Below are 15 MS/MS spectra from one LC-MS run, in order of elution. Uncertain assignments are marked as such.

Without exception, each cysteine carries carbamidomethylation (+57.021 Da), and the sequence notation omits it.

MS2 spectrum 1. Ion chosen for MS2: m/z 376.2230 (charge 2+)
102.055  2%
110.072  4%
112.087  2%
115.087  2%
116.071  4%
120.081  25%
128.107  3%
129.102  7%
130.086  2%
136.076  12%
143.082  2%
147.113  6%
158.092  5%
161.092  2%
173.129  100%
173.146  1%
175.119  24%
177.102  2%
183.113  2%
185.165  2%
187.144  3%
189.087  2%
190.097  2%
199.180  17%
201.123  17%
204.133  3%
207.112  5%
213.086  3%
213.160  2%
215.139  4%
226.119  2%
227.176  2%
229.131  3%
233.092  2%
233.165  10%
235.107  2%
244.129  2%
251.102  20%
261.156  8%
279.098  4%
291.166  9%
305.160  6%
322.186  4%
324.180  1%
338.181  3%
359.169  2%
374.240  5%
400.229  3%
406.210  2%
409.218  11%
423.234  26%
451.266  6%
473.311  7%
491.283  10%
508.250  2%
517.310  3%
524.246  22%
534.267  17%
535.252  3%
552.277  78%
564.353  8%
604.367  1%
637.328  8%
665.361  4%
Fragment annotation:
mz,ion
147.11,y1
204.13,y2
291.17,y3
491.28,y5
604.37,y6
129.10,y1-H2O
130.09,y1-NH3
233.17,a2
120.08,immonium F
First choice: FITVSGK (90%)
Precursor error: +5.1 ppm
Cleavages seen: 5 of 6
Order not shown by the fragments: T3-V4

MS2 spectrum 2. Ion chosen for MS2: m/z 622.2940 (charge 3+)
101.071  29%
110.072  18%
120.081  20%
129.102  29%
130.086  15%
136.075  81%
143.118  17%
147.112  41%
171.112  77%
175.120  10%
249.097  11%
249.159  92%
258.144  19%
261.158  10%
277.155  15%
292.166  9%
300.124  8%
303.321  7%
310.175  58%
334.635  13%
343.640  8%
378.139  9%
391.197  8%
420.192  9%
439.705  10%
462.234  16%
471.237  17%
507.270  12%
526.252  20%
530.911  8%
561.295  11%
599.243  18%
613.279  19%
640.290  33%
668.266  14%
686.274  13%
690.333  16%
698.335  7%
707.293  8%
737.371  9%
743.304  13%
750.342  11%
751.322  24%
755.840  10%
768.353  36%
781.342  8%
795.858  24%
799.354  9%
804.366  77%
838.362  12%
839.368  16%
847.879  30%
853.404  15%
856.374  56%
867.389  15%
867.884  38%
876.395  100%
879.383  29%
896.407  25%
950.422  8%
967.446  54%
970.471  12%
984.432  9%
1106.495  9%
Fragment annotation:
mz,ion
147.11,y1
310.18,y2
526.25,y4
640.29,y5
768.35,y6
896.41,y7
698.34,y11^2
755.84,y12^2
804.37,y13^2
847.88,y14^2
876.40,y15^2
171.11,b2
258.14,b3
856.37,b8
129.10,y1-H2O
130.09,y1-NH3
292.17,y2-H2O
750.34,y6-H2O
751.32,y6-NH3
879.38,y7-NH3
439.71,y7-H2O^2
1106.50,y9-H2O
795.86,y13-NH3^2
867.39,y15-H2O^2
867.88,y15-NH3^2
838.36,b8-H2O
143.12,a2
599.24,int PDRDD
101.07,immonium Q
136.08,immonium Y
First choice: LGSPDRDDIQQNSEYK (99%)
Precursor error: +0.2 ppm
Cleavages seen: 12 of 15
Order not shown by the fragments: R6-D8, S13-E14
Probable co-eluting peptide: YINYESNVNK, 2+, precursor 622.30. Ions: b2 277.16, b3 391.20, y5 561.30, y7 853.40, y8 967.45

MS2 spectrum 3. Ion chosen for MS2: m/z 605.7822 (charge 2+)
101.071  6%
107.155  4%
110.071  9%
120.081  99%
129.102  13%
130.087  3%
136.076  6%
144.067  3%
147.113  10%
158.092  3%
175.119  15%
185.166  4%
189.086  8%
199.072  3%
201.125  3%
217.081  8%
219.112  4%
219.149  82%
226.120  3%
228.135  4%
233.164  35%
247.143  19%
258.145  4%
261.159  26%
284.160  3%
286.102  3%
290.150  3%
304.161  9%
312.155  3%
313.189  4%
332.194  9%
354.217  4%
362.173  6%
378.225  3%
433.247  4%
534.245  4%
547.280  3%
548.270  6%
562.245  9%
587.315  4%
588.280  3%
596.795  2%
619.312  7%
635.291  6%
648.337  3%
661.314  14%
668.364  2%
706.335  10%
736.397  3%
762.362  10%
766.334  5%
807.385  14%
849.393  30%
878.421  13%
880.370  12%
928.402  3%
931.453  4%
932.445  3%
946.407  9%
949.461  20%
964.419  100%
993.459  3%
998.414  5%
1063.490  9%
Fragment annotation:
mz,ion
175.12,y1
304.16,y2
562.25,y4
661.31,y5
762.36,y6
849.39,y7
964.42,y8
1063.49,y9
247.14,b2
362.17,b3
158.09,y1-NH3
946.41,y8-H2O
219.15,a2
189.09,int ST
201.13,int TV
120.08,immonium F
First choice: FVDSTVEEER (99%)
Precursor error: -1.2 ppm
Cleavages seen: 8 of 9
Order not shown by the fragments: none

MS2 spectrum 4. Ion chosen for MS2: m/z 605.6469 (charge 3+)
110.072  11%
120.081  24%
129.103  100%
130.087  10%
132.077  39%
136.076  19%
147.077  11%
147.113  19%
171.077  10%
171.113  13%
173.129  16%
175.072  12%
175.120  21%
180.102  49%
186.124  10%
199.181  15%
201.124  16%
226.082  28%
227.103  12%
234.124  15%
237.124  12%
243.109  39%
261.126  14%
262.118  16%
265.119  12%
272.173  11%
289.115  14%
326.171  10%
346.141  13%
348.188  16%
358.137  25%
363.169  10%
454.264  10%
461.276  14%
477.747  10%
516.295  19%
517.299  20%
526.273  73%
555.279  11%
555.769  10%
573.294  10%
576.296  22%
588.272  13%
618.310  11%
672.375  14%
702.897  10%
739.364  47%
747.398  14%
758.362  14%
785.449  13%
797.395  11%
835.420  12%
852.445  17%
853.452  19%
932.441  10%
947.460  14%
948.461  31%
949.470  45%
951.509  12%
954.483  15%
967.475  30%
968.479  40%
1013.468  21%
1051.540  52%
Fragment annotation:
mz,ion
175.12,y1
758.36,y6
954.48,y8
477.75,y8^2
1051.54,y9
526.27,y9^2
175.07,b2
289.12,b3
147.08,a2
110.07,immonium H
120.08,immonium F
First choice: SSNVTFKPPVTHDMVR (90%)
Precursor error: +2.4 ppm
Cleavages seen: 6 of 15
Order not shown by the fragments: V4-K7, P9-V10, T11-V15

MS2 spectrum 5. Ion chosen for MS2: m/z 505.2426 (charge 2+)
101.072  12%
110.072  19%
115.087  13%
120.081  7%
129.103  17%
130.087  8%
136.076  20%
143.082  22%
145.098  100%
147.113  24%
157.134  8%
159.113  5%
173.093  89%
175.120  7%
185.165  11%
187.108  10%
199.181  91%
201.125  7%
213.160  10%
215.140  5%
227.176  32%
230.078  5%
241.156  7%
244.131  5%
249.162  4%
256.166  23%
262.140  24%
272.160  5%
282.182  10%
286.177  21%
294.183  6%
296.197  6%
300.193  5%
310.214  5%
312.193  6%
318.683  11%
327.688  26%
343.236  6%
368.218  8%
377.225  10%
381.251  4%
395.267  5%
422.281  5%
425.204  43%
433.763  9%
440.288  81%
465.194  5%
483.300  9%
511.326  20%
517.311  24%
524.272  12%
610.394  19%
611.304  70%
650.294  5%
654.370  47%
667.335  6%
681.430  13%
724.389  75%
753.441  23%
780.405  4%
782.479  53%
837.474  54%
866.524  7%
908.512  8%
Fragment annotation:
mz,ion
147.11,y1
667.34,y5
780.41,y6
230.08,b2
129.10,y1-H2O
130.09,y1-NH3
650.29,y5-NH3
101.07,immonium Q
120.08,immonium F
First choice: NDLQNFMK (90%)
Precursor error: +0.8 ppm
Cleavages seen: 3 of 7
Order not shown by the fragments: N1-D2, Q4-M7

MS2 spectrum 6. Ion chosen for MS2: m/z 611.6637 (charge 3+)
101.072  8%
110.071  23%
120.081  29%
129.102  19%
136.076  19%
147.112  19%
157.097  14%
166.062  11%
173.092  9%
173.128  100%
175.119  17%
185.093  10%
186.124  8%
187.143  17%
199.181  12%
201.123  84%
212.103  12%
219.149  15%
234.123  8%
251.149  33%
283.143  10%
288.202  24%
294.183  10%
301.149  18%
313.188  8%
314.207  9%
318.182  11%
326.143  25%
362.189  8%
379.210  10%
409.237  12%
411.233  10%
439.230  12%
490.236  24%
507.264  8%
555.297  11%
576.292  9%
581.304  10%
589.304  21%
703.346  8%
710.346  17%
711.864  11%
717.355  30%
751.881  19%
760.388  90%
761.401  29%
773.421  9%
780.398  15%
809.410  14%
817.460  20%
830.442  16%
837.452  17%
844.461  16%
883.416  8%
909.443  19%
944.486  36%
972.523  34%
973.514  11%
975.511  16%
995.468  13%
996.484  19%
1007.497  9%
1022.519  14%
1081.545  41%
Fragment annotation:
mz,ion
175.12,y1
490.24,y4
589.30,y5
717.36,y6
830.44,y7
944.49,y8
1081.55,y9
711.86,y12^2
760.39,y13^2
507.26,y13^3
201.12,b2
314.21,b3
703.35,y12-NH3^2
751.88,y13-NH3^2
173.13,a2
212.10,int PN
251.15,int IH
301.15,int VSN
326.14,int PNN
439.23,int IPNN
576.29,int PNNIH
101.07,immonium Q
110.07,immonium H
First choice: SLIPNNIHNLQVSNNR (99%)
Precursor error: +2.2 ppm
Cleavages seen: 10 of 15
Order not shown by the fragments: S1-L2, N5-I7, S13-N15

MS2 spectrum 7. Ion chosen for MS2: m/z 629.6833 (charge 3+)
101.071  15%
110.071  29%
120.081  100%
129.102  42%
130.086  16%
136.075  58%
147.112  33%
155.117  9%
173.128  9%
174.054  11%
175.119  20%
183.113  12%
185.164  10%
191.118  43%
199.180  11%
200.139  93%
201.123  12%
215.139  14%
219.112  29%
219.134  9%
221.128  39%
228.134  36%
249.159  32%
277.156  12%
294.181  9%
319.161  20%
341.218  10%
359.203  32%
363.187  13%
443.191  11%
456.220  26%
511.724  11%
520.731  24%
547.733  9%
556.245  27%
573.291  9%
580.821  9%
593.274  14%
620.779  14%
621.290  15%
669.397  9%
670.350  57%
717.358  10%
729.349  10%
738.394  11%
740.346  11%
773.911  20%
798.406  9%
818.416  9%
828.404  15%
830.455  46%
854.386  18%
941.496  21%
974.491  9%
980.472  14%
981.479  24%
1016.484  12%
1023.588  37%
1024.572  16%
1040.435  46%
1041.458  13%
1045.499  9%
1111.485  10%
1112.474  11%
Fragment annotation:
mz,ion
147.11,y1
363.19,y3
1023.59,y9
580.82,y10^2
738.39,y13^2
773.91,y14^2
830.46,y15^2
228.13,b2
341.22,b3
129.10,y1-H2O
130.09,y1-NH3
200.14,a2
110.07,immonium H
First choice: NILAVSEHPTVIHLSEK (90%)
Precursor error: +1.0 ppm
Cleavages seen: 7 of 16
Order not shown by the fragments: N1-I2, V5-E7, P9-L14, S15-E16

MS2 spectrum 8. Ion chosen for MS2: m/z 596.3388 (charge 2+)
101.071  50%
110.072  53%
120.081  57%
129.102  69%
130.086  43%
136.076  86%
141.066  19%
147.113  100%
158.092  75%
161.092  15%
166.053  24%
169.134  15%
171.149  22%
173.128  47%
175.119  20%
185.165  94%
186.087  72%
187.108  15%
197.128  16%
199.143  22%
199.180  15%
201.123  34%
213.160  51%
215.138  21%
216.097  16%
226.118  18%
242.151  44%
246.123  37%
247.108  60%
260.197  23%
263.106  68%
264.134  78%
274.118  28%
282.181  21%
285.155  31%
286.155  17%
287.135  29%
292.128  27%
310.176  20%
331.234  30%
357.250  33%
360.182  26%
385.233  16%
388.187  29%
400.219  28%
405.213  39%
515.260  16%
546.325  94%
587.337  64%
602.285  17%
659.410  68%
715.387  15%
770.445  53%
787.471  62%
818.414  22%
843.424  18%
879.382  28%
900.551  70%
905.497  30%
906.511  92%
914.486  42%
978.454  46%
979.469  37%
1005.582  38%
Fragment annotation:
mz,ion
147.11,y1
260.20,y2
331.23,y3
546.33,y5
659.41,y6
787.47,y7
900.55,y8
292.13,b2
405.21,b3
129.10,y1-H2O
130.09,y1-NH3
770.45,y7-NH3
385.23,y7-H2O^2
274.12,b2-H2O
388.19,b3-NH3
515.26,b4-H2O
101.07,a1
264.13,a2
587.34,prec-H2O^2
173.13,int IS-CO
201.12,int IS
216.10,int SQ
242.15,int LQ
287.14,int SQA
400.22,int ISQA
136.08,immonium Y
First choice: QYLQISQAIK (99%)
Precursor error: -2.4 ppm
Cleavages seen: 7 of 9
Order not shown by the fragments: Q1-Y2, S6-Q7

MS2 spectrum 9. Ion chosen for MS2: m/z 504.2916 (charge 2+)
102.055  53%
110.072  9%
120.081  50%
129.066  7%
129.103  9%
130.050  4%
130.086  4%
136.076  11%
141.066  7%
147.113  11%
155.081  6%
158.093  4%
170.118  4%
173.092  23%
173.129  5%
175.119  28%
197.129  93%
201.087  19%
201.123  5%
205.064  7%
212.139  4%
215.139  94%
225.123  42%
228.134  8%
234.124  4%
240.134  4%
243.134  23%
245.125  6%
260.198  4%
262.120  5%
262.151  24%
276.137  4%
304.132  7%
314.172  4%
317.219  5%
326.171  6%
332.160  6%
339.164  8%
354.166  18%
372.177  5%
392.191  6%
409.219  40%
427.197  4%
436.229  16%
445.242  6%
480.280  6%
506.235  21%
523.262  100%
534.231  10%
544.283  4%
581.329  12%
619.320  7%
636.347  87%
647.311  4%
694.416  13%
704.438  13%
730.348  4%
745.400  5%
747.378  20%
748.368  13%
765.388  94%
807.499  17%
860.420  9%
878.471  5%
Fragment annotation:
mz,ion
147.11,y1
260.20,y2
317.22,y3
480.28,y4
581.33,y5
694.42,y6
807.50,y7
201.09,b2
314.17,b3
129.10,y1-H2O
130.09,y1-NH3
173.09,a2
102.06,immonium E
136.08,immonium Y
First choice: AELLTYGLK (90%)
Precursor error: -1.2 ppm
Cleavages seen: 7 of 8
Order not shown by the fragments: A1-E2

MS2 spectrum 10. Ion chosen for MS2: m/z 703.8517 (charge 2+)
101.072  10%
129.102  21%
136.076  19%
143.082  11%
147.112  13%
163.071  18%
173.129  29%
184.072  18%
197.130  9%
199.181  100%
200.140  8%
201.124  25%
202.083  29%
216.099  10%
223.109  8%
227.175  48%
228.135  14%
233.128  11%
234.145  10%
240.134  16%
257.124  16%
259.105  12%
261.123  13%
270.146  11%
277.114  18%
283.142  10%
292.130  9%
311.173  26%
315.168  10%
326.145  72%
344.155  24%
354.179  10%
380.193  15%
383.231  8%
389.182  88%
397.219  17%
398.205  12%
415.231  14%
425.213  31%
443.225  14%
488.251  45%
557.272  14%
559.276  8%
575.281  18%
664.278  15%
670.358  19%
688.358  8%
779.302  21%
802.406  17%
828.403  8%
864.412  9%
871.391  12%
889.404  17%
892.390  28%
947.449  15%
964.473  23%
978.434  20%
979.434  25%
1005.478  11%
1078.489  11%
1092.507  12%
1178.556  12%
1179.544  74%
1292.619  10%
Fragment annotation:
mz,ion
147.11,y1
234.15,y2
664.28,y6
779.30,y7
892.39,y8
1005.48,y9
1092.51,y10
1179.54,y11
1292.62,y12
227.18,b2
129.10,y1-H2O
383.23,b4-H2O
199.18,a2
First choice: ILSSLLDADEDSK via the M+1 peak (90%)
Cleavages seen: 9 of 12
Order not shown by the fragments: A8-D11

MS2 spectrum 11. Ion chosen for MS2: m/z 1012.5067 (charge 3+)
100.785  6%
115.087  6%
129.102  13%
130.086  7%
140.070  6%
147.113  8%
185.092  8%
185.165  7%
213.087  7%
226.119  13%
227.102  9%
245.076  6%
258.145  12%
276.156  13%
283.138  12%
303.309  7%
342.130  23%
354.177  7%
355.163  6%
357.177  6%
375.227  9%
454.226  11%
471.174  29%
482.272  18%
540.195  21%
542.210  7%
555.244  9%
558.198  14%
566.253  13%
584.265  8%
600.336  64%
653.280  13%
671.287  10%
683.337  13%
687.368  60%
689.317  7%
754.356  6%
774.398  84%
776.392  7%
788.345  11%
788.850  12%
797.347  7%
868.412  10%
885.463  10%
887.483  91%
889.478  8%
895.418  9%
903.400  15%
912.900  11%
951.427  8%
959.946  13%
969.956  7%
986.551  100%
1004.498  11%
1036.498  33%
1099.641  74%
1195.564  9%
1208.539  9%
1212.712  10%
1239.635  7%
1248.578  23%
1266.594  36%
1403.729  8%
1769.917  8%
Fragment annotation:
mz,ion
147.11,y1
276.16,y2
375.23,y3
600.34,y5
687.37,y6
774.40,y7
887.48,y8
986.55,y9
1099.64,y10
1212.71,y11
1769.92,y16
885.46,y16^2
584.27,b6
1195.56,b11
1266.59,b12
129.10,y1-H2O
130.09,y1-NH3
258.15,y2-H2O
213.09,b2-H2O
566.25,b6-H2O
1248.58,b12-H2O
903.40,b17-H2O^2
959.95,b18-H2O^2
185.09,int SP
226.12,int PQ
227.10,int PE
245.08,int ED
283.14,int PAN
342.13,int PED
354.18,int PANA
355.16,int PQE
357.18,int QVE
454.23,int PQVE
471.17,int PEDE
482.27,int PANAK
555.24,int PQEEA
671.29,int PEDESL
First choice: ETPANAKPQEEAPEDESLIVISSPQVEK (90%)
Precursor error: +0.0 ppm
Cleavages seen: 13 of 27
Order not shown by the fragments: E1-A6, K7-E11, P13-S17, P24-Q25

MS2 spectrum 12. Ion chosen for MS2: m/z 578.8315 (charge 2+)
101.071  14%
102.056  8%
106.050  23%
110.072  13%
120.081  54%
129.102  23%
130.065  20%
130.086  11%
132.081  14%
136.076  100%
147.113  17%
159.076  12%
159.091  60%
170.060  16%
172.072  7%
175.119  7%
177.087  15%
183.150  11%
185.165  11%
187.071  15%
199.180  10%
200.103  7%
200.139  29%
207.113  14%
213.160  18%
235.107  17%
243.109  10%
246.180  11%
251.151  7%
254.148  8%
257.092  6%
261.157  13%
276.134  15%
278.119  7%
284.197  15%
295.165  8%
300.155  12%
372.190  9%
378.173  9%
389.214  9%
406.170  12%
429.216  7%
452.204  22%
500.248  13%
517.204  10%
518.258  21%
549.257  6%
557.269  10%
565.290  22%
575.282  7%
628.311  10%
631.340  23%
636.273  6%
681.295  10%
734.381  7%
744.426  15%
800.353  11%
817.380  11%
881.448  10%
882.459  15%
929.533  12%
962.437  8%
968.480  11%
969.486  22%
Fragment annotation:
mz,ion
147.11,y1
929.53,y8
129.10,y1-H2O
130.09,y1-NH3
200.14,a2
First choice: NLDNDVLLIK (60%)
Probable co-eluting peptide: WQHIPLSQLIEQNK, 3+, precursor 578.65. Ions: y2 261.16, y3 389.21, b3 452.20, y4 518.26, b4 565.29, y5 631.34, y6 744.43

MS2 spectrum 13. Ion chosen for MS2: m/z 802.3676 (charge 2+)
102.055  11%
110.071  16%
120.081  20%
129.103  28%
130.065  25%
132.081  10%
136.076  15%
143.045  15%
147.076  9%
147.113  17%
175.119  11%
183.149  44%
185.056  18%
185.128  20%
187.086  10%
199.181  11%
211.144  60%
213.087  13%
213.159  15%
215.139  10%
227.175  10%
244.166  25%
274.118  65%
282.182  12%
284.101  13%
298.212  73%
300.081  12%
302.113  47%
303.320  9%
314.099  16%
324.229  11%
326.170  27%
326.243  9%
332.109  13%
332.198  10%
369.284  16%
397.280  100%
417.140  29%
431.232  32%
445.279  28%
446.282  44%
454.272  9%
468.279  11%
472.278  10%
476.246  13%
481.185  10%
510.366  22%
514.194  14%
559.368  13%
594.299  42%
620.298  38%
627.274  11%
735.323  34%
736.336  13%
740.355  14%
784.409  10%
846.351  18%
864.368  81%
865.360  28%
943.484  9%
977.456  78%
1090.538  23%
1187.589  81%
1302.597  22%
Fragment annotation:
mz,ion
147.11,y1
476.25,y4
620.30,y6
735.32,y7
864.37,y8
977.46,y9
1090.54,y10
1187.59,y11
594.30,y11^2
302.11,b2
417.14,b3
514.19,b4
627.27,b5
740.36,b6
129.10,y1-H2O
846.35,y8-H2O
736.34,y13-NH3^2
284.10,b2-H2O
274.12,a2
183.15,int PL-CO
199.18,int LI-CO
211.14,int PL
213.09,int DP
227.18,int LI
324.23,int PLI
326.17,int DPL
102.06,immonium E
First choice: DWDPLIEDGSSNQK (99%)
Precursor error: +2.8 ppm
Cleavages seen: 9 of 13
Order not shown by the fragments: D1-W2, G9-S10, S11-Q13

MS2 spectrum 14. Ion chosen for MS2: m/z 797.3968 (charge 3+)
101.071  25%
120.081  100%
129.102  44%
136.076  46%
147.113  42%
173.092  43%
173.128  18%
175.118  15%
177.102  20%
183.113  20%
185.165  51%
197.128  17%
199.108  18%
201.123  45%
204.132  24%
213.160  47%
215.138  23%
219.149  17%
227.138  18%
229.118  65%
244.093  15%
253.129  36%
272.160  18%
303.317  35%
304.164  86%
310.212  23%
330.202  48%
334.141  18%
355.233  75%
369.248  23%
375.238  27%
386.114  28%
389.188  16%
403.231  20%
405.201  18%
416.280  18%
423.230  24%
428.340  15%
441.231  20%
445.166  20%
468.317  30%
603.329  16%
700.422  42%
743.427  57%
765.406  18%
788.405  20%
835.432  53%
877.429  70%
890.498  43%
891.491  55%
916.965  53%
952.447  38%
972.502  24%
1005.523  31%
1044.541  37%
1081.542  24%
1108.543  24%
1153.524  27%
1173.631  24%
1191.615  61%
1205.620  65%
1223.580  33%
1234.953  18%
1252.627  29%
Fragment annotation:
mz,ion
147.11,y1
423.23,y3
877.43,y7
1005.52,y8
1205.62,y10
603.33,y10^2
835.43,y14^2
916.97,y15^2
1081.54,y18^2
229.12,b2
129.10,y1-H2O
972.50,y16-NH3^2
201.12,a2
445.17,int DSNQ
101.07,immonium Q
120.08,immonium F
136.08,immonium Y
First choice: LDSNQYSTYLSIKPDELFEK (90%)
Precursor error: -0.1 ppm
Cleavages seen: 8 of 19
Order not shown by the fragments: L1-D2, S3-Q5, S7-L10, S11-I12, P14-L17, F18-E19

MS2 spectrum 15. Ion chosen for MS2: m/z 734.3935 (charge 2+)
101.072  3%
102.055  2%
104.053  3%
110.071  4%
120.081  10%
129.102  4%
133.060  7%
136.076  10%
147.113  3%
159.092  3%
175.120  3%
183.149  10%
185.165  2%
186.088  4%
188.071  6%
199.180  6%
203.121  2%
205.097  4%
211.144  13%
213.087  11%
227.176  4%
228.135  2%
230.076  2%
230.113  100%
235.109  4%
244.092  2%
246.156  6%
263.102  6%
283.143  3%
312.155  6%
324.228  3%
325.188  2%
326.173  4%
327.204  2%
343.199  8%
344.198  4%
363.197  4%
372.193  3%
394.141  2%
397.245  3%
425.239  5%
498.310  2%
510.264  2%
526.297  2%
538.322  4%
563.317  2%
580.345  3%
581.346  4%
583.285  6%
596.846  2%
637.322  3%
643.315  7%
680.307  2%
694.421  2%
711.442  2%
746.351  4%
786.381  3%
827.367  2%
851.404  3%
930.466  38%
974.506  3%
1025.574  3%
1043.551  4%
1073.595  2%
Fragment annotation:
mz,ion
175.12,y1
246.16,y2
930.47,y8
1043.55,y9
312.16,b3
425.24,b4
538.32,b5
397.25,a4
102.06,immonium E
120.08,immonium F
First choice: VDPIIPVPEFDAR (90%)
Precursor error: -3.1 ppm
Cleavages seen: 5 of 12
Order not shown by the fragments: V1-P3, P6-D11

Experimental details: Proteins were cut into peptides with trypsin. Fragmented by HCD.